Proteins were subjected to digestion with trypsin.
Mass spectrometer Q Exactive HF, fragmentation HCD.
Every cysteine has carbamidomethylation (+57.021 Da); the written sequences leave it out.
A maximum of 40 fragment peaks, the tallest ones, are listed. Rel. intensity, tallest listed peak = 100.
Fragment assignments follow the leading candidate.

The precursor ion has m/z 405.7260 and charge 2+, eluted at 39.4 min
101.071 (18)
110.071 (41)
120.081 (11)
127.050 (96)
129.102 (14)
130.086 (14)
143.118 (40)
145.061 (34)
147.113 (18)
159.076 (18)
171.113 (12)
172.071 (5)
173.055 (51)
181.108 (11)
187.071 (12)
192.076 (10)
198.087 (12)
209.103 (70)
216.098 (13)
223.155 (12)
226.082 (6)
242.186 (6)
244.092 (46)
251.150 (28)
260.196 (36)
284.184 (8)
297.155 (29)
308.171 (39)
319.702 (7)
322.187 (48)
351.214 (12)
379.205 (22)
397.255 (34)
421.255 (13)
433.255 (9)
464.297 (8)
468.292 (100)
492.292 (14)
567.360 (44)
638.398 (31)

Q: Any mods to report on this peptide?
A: None.

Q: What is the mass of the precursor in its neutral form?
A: 809.437 Da, obtained as 2 × (m/z − 1.00728).

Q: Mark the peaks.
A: [(468.292, "y4"), (209.103, "int. AH"), (173.055, "b2"), (322.187, "int. AHL"), (244.092, "b3"), (567.360, "y5"), (110.071, "H immonium"), (143.118, "int. AV-CO"), (308.171, "int. VAH"), (260.196, "y2"), (145.061, "a2"), (397.255, "y3"), (638.398, "y6"), (251.150, "int. HL"), (379.205, "int. AVAH"), (159.076, "int. DA-CO"), (147.113, "y1"), (129.102, "y1-H2O"), (130.086, "y1-NH3"), (421.255, "int. VAHL"), (216.098, "a3"), (187.071, "int. DA"), (223.155, "int. HL-CO"), (171.113, "int. AV"), (181.108, "int. AH-CO"), (284.184, "y5(2+)"), (319.702, "y6(2+)"), (226.082, "b3-H2O"), (242.186, "y2-H2O")]

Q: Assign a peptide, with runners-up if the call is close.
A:
1) GDAVAHLK 0.99

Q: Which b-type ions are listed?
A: b2 and b3.

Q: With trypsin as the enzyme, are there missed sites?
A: Count: 0.

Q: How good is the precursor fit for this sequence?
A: The calculated m/z comes out at 405.7271, for an error of -2.6 ppm.